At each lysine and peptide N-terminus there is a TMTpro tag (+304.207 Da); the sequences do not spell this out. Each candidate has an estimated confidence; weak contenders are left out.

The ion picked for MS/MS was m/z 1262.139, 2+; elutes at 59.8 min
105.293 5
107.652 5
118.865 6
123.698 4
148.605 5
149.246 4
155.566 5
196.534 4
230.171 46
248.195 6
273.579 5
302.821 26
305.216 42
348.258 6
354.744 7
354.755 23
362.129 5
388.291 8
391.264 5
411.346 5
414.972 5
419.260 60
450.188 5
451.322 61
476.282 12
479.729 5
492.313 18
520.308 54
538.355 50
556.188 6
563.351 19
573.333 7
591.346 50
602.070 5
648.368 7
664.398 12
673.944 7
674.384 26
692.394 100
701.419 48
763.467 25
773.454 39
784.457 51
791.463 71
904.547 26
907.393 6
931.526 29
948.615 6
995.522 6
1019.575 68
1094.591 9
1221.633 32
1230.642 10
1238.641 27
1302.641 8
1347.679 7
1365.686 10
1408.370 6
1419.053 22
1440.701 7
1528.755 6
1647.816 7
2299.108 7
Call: NTATVLDSDGSYFM[Oxidation]YSK [99%]
Modifications: oxidation on M14 | Molecular formula: C99[13C]14H173N21[15N]4O37S | Calculated mass: 2522.2496 Da | Explained intensity: 77% | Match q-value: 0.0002 | Precursor neutral mass: 2522.263 Da | Residues the ladder does not order: S8-D9, G10-S11, F13-M14
Ion assignments:
| m/z | ion |
|---|---|
| 305.22 | intact tag |
| 391.26 | a1 |
| 419.26 | b1 |
| 451.32 | y1 |
| 492.31 | a2 |
| 520.31 | b2 |
| 538.36 | y2 |
| 563.35 | a3 |
| 573.33 | b3-18 |
| 591.35 | b3 |
| 664.40 | a4 |
| 674.38 | b4-18 |
| 692.39 | b4 |
| 701.42 | y3 |
| 763.47 | a5 |
| 773.45 | b5-18 |
| 784.46 | y4-64 |
| 791.46 | b5 |
| 904.55 | b6 |
| 931.53 | y5-64 |
| 995.52 | y5 |
| 1019.58 | b7 |
| 1094.59 | y6-64 |
| 1221.63 | b9 |
| 1238.64 | y8-64 |
| 1302.64 | y8 |
| 1347.68 | b11-18 |
| 1365.69 | b11 |
| 1440.70 | y10-64 |
| 1528.76 | b12 |

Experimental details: Sample source (organism): Mus musculus. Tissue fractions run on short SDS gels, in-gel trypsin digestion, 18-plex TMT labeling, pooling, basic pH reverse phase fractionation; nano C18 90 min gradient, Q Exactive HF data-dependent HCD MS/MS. Conditions of this sample: run type: fraction series; material: white adipose tissue; fraction: basic pH reverse phase fraction 34. For digestion, trypsin was used. Measured on Q Exactive HF (HCD).